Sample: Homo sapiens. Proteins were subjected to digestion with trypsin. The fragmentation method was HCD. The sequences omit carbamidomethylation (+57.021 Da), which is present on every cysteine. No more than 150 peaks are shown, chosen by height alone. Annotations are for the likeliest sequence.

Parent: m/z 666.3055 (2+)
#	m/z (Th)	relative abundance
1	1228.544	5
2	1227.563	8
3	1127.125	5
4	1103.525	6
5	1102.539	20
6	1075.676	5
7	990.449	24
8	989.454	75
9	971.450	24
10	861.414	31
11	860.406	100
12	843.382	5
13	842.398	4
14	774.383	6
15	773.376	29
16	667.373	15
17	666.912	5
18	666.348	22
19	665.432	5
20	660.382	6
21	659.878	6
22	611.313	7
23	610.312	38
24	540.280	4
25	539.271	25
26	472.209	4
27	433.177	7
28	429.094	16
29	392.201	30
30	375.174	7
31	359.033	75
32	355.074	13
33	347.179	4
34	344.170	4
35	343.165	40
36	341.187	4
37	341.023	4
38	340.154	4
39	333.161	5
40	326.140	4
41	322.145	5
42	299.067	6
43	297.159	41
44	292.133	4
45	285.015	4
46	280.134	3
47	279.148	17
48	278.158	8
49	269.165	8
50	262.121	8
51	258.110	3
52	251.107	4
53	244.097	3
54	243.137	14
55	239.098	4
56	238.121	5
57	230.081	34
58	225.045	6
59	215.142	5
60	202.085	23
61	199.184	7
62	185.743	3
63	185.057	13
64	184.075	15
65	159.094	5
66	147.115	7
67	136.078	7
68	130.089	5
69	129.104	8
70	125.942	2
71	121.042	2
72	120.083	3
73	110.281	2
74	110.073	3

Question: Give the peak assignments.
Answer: y(1) +K at 147.115, y(2) +M at 278.158, y(3) +N at 392.201, y(4) +F at 539.271, y(5) +A at 610.312, y(6) +Y at 773.376, y(7) +S at 860.406, y(8) +E at 989.454, y(9) +L at 1102.539, b(2) +[Carbamyl]-N[Deamidated]A at 230.081, b(3) +L at 343.165, b(4) +E at 472.209, y(1)-H2O at 129.104, y(1)-NH3 at 130.089, y(3)-NH3 at 375.174, y(7)-H2O at 842.398, y(7)-NH3 at 843.382, y(8)-H2O at 971.450, b(3)-NH3 at 326.140, a(2) at 202.085, int(LE-CO) at 215.142, int(LE) at 243.137, int(SY) at 251.107, int(FN) at 262.121, int(SYA) at 322.145, int(AFN) at 333.161, imm(F) at 120.083, imm(Y) at 136.078, b(3) 13C at 344.170, y(5) 13C at 611.313, y(6) 13C at 774.383, y(7) 13C at 861.414, y(8) 13C at 990.449

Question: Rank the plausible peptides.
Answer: [Carbamyl]-N[Deamidated]ALESYAFNMK (confident, 99%)

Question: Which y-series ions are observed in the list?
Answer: y1, y2, y3, y4, y5, y6, y7, y8 and y9.

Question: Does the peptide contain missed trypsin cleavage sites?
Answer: No site was missed.

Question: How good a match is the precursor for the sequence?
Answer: The calculated m/z is 666.3005, so the error is +7.6 ppm.

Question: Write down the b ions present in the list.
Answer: b2, b3 and b4.